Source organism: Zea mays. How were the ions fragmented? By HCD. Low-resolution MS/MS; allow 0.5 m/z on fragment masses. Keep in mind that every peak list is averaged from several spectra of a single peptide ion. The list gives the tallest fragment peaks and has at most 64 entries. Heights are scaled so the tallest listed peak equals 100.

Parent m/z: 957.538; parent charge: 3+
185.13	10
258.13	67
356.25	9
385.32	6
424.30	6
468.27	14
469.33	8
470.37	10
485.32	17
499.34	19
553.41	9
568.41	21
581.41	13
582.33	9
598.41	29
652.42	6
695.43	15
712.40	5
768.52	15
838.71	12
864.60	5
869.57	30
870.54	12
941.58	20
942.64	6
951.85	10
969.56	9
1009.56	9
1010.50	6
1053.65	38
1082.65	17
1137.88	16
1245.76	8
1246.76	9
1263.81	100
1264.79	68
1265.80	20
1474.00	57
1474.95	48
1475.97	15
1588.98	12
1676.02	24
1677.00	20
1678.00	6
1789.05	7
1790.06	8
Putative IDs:
#1 SAVLQVEQNLLSDPLPILATVTHGLNK	confident, 99%
Molecular formula: C128H216N34O40; Calculated monoisotopic mass: 2869.5913 Da; Intensity explained: 79%; Residues whose order the peaks leave open: S1-V3, L4-Q5, E7-N9, P14-L15, P16-I17, L18-A19, V21-T22, H23-K27
Peak identities: y(12) = 1263.81; y(12) isotope = 1264.79; b(3) = 258.13; y(14) = 1474.00; y(14) isotope = 1474.95; y(10) = 1053.65; y(8) = 869.57; b(6) = 598.41; y(16) = 1676.02; y(5) = 568.41; a(9) = 941.58; y(16) isotope = 1677.00; b(5) = 499.34; b(10) = 1082.65; b(9)++ = 485.32; y(7) = 768.52; b(6)-NH3 = 581.41; y(16)++ = 838.71; y(8) isotope = 870.54; y(15) = 1588.98; y(12)-NH3 = 1246.76; b(9) = 969.56; y(3)-H2O = 356.25; y(12)-H2O = 1245.76; y(17) isotope = 1790.06; y(17) = 1789.05; y(6)-NH3 = 652.42